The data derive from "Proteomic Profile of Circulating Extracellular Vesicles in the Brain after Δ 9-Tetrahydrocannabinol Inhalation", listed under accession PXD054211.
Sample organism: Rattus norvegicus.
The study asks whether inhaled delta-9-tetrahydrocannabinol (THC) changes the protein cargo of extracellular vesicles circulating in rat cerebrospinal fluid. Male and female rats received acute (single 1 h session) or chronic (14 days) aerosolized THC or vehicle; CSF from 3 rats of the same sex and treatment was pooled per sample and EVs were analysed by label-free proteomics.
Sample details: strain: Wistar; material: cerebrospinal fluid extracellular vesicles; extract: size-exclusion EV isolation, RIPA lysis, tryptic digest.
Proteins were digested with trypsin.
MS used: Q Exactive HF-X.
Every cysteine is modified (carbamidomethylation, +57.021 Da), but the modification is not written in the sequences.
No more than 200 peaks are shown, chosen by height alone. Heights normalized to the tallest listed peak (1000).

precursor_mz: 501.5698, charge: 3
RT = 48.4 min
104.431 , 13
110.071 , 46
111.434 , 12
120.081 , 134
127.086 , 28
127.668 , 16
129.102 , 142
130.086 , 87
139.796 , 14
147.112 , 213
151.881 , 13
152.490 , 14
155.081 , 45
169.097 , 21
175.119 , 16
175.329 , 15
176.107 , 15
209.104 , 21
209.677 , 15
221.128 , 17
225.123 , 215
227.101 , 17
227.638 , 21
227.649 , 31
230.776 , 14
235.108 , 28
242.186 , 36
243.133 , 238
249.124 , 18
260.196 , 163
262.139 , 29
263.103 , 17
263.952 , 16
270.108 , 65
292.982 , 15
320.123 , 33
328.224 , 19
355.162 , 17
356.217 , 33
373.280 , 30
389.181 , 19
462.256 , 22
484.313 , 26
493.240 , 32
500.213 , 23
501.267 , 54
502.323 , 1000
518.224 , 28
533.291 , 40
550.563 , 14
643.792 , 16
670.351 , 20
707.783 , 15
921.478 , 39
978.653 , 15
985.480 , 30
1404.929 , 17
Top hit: PGDFTPAM[+15.9949]HASLDK 0.75 / PGDFTP[+15.9949]AMHASLDK 0.20
Localization is not certain.
Observed mass: 1501.688 Da
Interpreted peaks, assuming the first: 147.112: y1; 262.139: y2; 462.256: y4; 533.291: y5; 670.351: y6; 985.480: y9; 493.240: y9++; 155.081: b2; 270.108: b3; 518.224: b5; 129.102: y1-H2O; 130.086: y1-NH3; 921.478: y9-CH4SO; 127.086: a2; 320.123: internal-GDF; 110.071: H immonium; 120.081: F immonium